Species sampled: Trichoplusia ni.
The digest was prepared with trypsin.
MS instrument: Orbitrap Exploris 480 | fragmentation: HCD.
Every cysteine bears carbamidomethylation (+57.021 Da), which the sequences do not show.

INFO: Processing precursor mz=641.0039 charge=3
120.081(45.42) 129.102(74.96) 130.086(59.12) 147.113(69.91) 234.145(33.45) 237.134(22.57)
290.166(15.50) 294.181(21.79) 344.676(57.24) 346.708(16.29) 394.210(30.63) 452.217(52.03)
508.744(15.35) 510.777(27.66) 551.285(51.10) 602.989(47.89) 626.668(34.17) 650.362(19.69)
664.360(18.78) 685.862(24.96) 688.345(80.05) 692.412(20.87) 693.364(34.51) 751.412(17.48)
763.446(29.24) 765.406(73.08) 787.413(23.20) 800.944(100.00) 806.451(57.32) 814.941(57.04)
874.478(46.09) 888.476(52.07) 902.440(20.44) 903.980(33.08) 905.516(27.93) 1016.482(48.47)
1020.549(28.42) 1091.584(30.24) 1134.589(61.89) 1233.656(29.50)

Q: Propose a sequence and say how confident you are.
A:
1. (carb)-APIRPDLVNDVHVSMSK (probable)

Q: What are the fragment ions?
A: y1-H2O 129.10 | y1-NH3 130.09 | y1 147.11 | y2 234.15 | internal-VH 237.13 | y6 2+ 344.68 | y7 2+ 394.21 | y4 452.22 | y9 2+ 508.74 | y5 551.29 | y16 3+ 602.99 | b12 2+ 685.86 | y6 688.35 | internal-PIRPDL 692.41 | b6 693.36 | y7 787.41 | b7 806.45 | y8 902.44 | y16 2+ 903.98 | b8 905.52 | y9 1016.48 | b10 1134.59 | b11 1233.66